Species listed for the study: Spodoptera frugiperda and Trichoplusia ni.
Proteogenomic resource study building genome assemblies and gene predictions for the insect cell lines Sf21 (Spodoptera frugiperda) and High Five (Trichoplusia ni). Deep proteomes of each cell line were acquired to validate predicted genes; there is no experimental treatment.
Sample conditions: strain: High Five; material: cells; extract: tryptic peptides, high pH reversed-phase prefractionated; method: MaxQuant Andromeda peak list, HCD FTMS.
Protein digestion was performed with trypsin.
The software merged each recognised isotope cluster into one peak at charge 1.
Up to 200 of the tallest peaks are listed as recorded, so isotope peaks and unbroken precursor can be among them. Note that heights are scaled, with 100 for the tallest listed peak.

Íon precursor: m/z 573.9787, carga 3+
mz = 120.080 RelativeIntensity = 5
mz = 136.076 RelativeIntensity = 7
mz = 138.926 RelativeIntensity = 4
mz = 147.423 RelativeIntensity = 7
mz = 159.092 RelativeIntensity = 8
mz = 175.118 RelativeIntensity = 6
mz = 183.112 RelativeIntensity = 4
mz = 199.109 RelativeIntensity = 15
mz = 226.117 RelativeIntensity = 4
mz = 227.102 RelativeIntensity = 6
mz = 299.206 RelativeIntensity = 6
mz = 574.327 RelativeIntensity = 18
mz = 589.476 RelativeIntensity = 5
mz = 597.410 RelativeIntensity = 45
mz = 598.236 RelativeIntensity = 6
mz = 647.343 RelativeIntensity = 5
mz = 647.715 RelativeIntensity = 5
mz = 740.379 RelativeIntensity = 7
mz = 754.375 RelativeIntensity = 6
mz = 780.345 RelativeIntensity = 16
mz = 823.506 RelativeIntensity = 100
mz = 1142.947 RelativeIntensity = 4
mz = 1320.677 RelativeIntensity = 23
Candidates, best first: {"M[+15.9949]HNAQLSVPEPVILR": 0.90}
Mods: oxidation on M1; Molecular formula: C75H126N22O22S; Backbone bonds with an ion: 4 of 14; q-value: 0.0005; Source protein: Serine/threonine-protein kinase RIO1 (LOC113497136, A0A7E5VVH7); Residues: 225-239; Species: Trichoplusia ni; Measured neutral mass: 1718.914 Da; Stretches of unproven order: M1-Q5, L6-V8, P9-E10, P11-L14
Matched peaks: 823.506 (y7); 597.410 (y5); 780.345 (b7-H2O); 199.109 (internal PE-CO); 598.236 (b5); 227.102 (internal PE); 299.206 (y5++); 175.118 (y1)